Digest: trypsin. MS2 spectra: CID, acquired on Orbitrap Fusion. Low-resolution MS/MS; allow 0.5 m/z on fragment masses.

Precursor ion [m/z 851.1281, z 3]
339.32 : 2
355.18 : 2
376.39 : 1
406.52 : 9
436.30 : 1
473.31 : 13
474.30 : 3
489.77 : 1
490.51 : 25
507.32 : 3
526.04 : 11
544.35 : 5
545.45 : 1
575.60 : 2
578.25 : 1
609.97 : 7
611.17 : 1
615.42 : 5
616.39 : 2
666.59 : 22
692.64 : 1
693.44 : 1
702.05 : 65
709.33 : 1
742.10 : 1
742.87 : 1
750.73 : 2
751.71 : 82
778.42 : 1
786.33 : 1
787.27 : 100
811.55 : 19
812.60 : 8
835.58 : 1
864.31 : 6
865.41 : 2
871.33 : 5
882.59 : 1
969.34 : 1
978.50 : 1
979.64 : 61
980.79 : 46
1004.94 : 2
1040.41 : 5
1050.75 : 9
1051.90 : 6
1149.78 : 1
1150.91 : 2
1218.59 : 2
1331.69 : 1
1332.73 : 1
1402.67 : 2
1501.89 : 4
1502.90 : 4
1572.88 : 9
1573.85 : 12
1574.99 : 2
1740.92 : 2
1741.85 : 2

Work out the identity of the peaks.
ion	m/z
y2 +PK[TMT6plex]	473.31
y3 +A	544.35
y4 +A	615.42
y6 +PV	811.55
y6^2+	406.52
y8 +PA	979.64
y8^2+	490.51
y9 +A	1050.75
y9^2+	526.04
y10 +V	1149.78
b6	864.31
b9 +PQE	1218.59
b9^2+	609.97
b10^2+ +I	666.59
b11 +A	1402.67
b11^2+	702.05
b12 +V	1501.89
b12^2+	751.71
b13^2+ +A	787.27
b15 +PA	1740.92
b15^2+	871.33
b19^2+	1040.41
y14-17	1573.85
b13 or y14-18	1572.88
y2 iso1	474.30
y3 iso1	545.45
y4 iso1	616.39
y6 iso1	812.60
b6 iso1	865.41
y8 iso1	980.79
y9 iso1	1051.90
b12 iso1	1502.90
y14-17 iso1	1574.99
b15 iso1	1741.85

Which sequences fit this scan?
[TMT6plex]-SEDSSEPQEIAVAPAPVAAPK[TMT6plex] [firm]